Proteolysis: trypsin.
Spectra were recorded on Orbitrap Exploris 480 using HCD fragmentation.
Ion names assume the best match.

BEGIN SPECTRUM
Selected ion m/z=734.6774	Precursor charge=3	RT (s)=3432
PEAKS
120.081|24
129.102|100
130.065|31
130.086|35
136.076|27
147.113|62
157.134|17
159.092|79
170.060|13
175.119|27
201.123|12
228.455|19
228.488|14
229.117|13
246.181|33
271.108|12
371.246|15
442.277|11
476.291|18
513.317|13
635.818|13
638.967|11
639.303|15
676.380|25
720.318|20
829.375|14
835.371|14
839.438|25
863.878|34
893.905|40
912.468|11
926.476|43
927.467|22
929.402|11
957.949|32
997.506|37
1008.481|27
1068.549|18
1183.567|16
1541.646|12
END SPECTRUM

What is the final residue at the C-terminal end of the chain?
K, that is, lysine.

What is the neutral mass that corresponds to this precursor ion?
The calculation (m/z − 1.00728) × 3 returns 2201.010 Da.

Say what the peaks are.
147.11 is y1, 246.18 is y2, 476.29 is y4, 635.82 is y10++, 829.38 is y13++, 893.91 is y14++, 957.95 is y15++, 638.97 is y15+++, 1008.48 is y16++, 863.88 is b13++, 929.40 is b14++, 129.10 is y1-H2O, 130.09 is y1-NH3, 136.08 is Y immonium, 159.09 is W immonium, 639.30 is y15+++ 13C

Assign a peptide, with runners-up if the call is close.
WTKEEEETRQMYDMVVK
Probability correct: 0.99
Next best: none